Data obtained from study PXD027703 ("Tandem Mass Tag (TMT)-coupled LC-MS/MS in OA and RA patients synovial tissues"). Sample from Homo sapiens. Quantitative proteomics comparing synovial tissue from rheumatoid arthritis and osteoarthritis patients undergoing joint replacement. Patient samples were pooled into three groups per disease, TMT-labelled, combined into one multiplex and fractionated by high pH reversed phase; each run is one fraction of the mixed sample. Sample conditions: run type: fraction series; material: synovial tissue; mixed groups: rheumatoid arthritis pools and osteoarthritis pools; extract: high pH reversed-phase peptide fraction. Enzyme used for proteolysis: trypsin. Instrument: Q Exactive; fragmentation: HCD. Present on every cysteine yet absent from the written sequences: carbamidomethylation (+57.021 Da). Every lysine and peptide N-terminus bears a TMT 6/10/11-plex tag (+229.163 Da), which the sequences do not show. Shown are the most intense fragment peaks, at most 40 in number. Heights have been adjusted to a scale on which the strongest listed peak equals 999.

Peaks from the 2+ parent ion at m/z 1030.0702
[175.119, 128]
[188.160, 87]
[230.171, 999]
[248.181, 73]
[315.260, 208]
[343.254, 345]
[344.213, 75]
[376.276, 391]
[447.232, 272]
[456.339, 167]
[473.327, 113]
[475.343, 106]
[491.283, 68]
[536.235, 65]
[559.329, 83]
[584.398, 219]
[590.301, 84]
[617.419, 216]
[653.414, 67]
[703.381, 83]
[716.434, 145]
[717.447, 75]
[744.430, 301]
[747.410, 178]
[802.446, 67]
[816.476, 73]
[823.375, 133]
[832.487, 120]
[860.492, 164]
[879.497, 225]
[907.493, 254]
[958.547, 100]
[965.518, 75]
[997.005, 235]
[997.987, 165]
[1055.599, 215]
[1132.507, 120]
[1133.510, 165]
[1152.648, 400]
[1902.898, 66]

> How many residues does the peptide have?
Its length is 14 residues.

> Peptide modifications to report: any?
No.

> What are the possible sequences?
{"LLQCYPPPEDAAVK": "99%"}

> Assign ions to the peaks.
| m/z | ion |
|---|---|
| 230.171 | cleaved tag |
| 315.260 | a1 |
| 343.254 | b1 |
| 376.276 | y1 |
| 456.339 | b2 |
| 475.343 | y2 |
| 536.235 | internal-PPPED |
| 584.398 | b3 |
| 617.419 | y4 |
| 716.434 | a4 |
| 744.430 | b4 |
| 879.497 | a5 |
| 907.493 | b5 |
| 958.547 | y7 |
| 1055.599 | y8 |
| 1152.648 | y9 |

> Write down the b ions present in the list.
b1, b2, b3, b4 and b5.

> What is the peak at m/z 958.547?
The peak at m/z 958.547 comes from y7, that is, the last 7 residues (PEDAAVK), charge 1+.

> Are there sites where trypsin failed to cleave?
There are none.